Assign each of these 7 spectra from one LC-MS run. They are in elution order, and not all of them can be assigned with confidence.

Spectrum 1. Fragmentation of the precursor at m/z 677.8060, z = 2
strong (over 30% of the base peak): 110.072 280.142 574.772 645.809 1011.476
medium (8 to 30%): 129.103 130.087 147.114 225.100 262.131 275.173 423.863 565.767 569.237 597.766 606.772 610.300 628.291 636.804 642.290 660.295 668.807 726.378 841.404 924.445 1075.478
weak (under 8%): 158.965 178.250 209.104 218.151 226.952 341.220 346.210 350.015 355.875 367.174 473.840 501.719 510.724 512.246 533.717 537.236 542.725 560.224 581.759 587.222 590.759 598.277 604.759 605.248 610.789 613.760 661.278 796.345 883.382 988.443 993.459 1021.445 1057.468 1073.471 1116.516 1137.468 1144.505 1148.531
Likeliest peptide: no confident match

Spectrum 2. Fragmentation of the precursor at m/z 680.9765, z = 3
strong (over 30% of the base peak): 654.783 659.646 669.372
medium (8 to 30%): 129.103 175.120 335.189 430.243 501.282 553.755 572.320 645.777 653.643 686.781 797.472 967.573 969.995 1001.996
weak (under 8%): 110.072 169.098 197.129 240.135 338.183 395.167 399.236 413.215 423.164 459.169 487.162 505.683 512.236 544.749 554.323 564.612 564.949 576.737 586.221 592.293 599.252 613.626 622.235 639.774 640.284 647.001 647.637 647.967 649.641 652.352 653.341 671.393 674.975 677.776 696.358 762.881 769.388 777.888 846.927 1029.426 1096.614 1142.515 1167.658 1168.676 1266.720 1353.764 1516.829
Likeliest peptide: SDM[Oxidation]HYSVAEGLKPAAPSAR, carrying a calcium ion in place of two protons (+37.947 Da) at an undetermined site - probable, 85% / SDMH[Oxidation]YSVAEGLKPAAPSAR and a calcium ion in place of two protons (+37.947 Da), position not fixed by the fragments - outside chance, 5%
The doubt is over which residue is modified.
Protein: B-cell lymphoma 6 protein (BCL6, P41182)
Residues: 271-289
What each peak is (first sequence): [(110.07, "immonium H"), (169.10, "internal PA"), (175.12, "y1"), (240.14, "internal PAA"), (335.19, "y7^2"), (399.24, "y8^2"), (413.22, "y4-NH3"), (430.24, "y4"), (501.28, "y5"), (572.32, "y6"), (652.35, "y7-NH3"), (659.65, "parent-CH4SO^3"), (669.37, "y7"), (674.98, "parent-H2O^3"), (677.78, "b12-H2O^2"), (686.78, "b12^2"), (797.47, "y8"), (967.57, "y10"), (1096.61, "y11"), (1167.66, "y12"), (1266.72, "y13"), (1353.76, "y14"), (1516.83, "y15")]

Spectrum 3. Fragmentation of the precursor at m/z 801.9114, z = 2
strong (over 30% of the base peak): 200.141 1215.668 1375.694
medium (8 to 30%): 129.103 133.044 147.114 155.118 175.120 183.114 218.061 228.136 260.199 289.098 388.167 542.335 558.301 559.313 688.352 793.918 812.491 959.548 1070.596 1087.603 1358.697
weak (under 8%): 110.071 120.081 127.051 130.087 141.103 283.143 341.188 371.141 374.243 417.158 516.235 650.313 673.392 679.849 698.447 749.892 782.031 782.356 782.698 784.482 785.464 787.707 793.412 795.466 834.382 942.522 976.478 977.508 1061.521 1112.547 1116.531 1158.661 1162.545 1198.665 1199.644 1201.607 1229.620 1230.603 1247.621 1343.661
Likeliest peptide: NIC[Carbamidomethyl]GAQFNRPANLK - secure, 99%
Modifications: carbamidomethylation on C3
Elemental formula: C68H111N23O20S
Protein: B-cell lymphoma 6 protein (BCL6, P41182)
Residues: 577-590
Cleavage: one end was not made by the enzyme
Order not shown by the fragments: N1-I2, G4-A5, F7-R9, P10-A11
What each peak is: [(120.08, "immonium F"), (129.10, "y1-H2O"), (130.09, "y1-NH3"), (133.04, "immonium C(cam)"), (147.11, "y1"), (200.14, "a2"), (218.06, "internal C[Carbamidomethyl]G"), (228.14, "b2"), (260.20, "y2"), (283.14, "internal PAN"), (289.10, "internal C[Carbamidomethyl]GA"), (371.14, "b3-NH3"), (374.24, "y3"), (388.17, "b3"), (417.16, "internal C[Carbamidomethyl]GAQ"), (542.34, "y5"), (688.35, "y12^2"), (942.52, "y8-NH3"), (959.55, "y8"), (1087.60, "y9"), (1215.67, "y11"), (1375.69, "y12")]

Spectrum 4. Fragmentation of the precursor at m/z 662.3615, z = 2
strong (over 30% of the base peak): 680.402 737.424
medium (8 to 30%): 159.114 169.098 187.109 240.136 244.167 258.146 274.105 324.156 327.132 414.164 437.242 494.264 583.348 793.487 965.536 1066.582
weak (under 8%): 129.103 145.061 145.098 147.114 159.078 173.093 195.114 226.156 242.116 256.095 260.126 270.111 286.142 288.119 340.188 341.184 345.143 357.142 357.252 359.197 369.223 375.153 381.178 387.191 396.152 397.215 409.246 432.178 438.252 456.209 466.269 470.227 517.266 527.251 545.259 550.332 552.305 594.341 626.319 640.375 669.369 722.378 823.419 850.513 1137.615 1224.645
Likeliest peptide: VSATD[Carbamidomethyl]LPPELPK - favoured, 65% / VSATDLPPE[Carbamidomethyl]LPK - outside chance, 10%
The doubt is over which residue is modified.
What each peak is (first sequence): [(129.10, "y1-H2O"), (145.10, "internal AT-CO"), (147.11, "y1"), (159.08, "internal SA"), (159.11, "a2"), (169.10, "b2-H2O"), (173.09, "internal AT"), (187.11, "b2"), (195.11, "internal PP"), (226.16, "y2-H2O"), (240.14, "b3-H2O"), (242.12, "internal SAT-H2O"), (244.17, "y2"), (256.10, "internal TD[Carbamidomethyl]-H2O"), (258.15, "b3"), (260.13, "internal SAT"), (274.11, "internal TD[Carbamidomethyl]"), (286.14, "internal D[Carbamidomethyl]L"), (324.16, "internal PPE"), (327.13, "internal ATD[Carbamidomethyl]-H2O"), (340.19, "internal PEL"), (341.18, "b4-H2O"), (345.14, "internal ATD[Carbamidomethyl]"), (357.25, "y3"), (359.20, "b4"), (387.19, "internal TD[Carbamidomethyl]L"), (432.18, "internal SATD[Carbamidomethyl]"), (437.24, "internal LPPE"), (583.35, "y5"), (626.32, "b6-H2O"), (680.40, "y6"), (793.49, "y7"), (965.54, "y8"), (1066.58, "y9"), (1137.62, "y10"), (1224.65, "y11")]

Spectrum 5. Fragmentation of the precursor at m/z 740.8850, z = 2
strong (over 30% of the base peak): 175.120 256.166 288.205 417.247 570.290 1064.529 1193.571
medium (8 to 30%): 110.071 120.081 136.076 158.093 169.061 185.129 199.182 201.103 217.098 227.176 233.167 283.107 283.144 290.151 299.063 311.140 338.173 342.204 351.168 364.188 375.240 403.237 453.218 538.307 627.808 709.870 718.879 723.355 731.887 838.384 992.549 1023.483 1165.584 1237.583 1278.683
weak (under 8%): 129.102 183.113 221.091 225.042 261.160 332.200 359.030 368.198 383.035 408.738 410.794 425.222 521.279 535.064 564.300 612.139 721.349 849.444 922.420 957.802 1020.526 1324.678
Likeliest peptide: unidentified

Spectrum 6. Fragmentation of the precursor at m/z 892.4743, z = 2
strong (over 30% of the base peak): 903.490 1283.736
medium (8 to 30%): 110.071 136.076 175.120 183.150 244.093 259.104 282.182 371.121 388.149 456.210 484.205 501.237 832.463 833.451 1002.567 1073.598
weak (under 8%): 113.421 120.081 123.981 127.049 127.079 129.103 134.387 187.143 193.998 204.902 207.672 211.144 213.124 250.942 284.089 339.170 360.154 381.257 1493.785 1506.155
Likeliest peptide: SGNELPLAVASTAD[Carbamidomethyl]LIR - outside chance, 35%
What each peak is: [(127.05, "b2-H2O"), (175.12, "y1"), (183.15, "internal LP-CO"), (211.14, "internal LP"), (244.09, "internal NE"), (259.10, "b3"), (282.18, "internal PLA"), (360.15, "a4"), (371.12, "b4-NH3"), (388.15, "b4"), (484.21, "b5-NH3"), (501.24, "b5"), (832.46, "y7"), (903.49, "y8"), (1002.57, "y9"), (1073.60, "y10"), (1283.74, "y12")]

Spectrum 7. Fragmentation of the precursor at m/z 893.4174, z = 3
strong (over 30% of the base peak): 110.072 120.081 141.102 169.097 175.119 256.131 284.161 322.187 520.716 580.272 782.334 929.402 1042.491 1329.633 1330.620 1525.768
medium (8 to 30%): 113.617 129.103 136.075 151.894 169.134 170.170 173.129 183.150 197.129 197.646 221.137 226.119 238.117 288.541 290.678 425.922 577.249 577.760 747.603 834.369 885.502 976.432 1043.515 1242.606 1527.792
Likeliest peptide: PASYSM[Oxidation]YSHLPVSSLLFSDEEFR - secure, 98%
Modifications: oxidation on M6
Elemental formula: C121H176N28O39S
Protein: B-cell lymphoma 6 protein (BCL6, P41182)
Residues: 192-214
Cleavage: one end was not made by the enzyme
Order not shown by the fragments: P1-A2, Y4-H9, P11-V12, S14-L15, S18-D19
What each peak is: [(110.07, "immonium H"), (120.08, "immonium F"), (136.08, "immonium Y"), (141.10, "a2"), (169.10, "b2"), (169.13, "internal PV-CO"), (175.12, "y1"), (197.13, "internal PV"), (226.12, "y3^2"), (238.12, "b3-H2O"), (256.13, "b3"), (284.16, "internal PVS"), (322.19, "y2"), (520.72, "b9^2"), (577.25, "b10^2"), (580.27, "y4"), (782.33, "y6"), (929.40, "y7"), (1042.49, "y8"), (1242.61, "y10"), (1329.63, "y11"), (1525.77, "y13")]

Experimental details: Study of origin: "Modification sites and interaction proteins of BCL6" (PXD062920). Source species: Homo sapiens. The study maps post-translational modification sites of the transcriptional repressor BCL6 and identifies its interacting proteins. BCL6 immunocomplexes were separated by gel, and the BCL6 band was excised and analysed by mass spectrometry. BCL6 immunoprecipitation, gel band excision, in-gel trypsin digestion; LC-MS/MS on Orbitrap Fusion Lumos. The sample: material: BCL6 immunocomplex gel band; extract: BCL6 immunoprecipitation, in-gel trypsin digest; treatment: bait: BCL6. Digested with trypsin. Measured on Orbitrap Fusion Lumos (HCD).